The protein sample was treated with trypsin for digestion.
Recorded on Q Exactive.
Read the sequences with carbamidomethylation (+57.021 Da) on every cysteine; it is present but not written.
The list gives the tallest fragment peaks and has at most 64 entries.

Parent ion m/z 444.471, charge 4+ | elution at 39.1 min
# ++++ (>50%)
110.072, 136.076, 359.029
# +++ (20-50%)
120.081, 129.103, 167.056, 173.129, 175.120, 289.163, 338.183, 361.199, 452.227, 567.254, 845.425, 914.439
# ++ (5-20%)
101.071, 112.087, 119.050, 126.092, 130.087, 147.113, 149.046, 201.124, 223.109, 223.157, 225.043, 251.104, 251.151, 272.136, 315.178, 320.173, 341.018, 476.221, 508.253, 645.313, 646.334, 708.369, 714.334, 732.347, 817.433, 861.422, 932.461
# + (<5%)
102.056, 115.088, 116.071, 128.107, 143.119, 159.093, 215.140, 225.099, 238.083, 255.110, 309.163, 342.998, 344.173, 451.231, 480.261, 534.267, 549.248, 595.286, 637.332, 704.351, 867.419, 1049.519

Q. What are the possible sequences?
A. SLHIEGAHSYIDYNR (confident)

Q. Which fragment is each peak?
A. {"175.120": "y1", "289.163": "y2", "452.227": "y3", "567.254": "y4", "201.124": "b2", "338.183": "b3", "637.332": "b6", "708.369": "b7", "845.425": "b8", "932.461": "b9", "272.136": "y2-NH3", "549.248": "y4-H2O", "320.173": "b3-H2O", "173.129": "a2", "817.433": "a8", "223.109": "internal SY-CO", "223.157": "internal LH-CO", "225.099": "internal HS", "251.104": "internal SY", "251.151": "internal LH", "102.056": "immonium E", "110.072": "immonium H", "112.087": "immonium R-NH3", "136.076": "immonium Y"}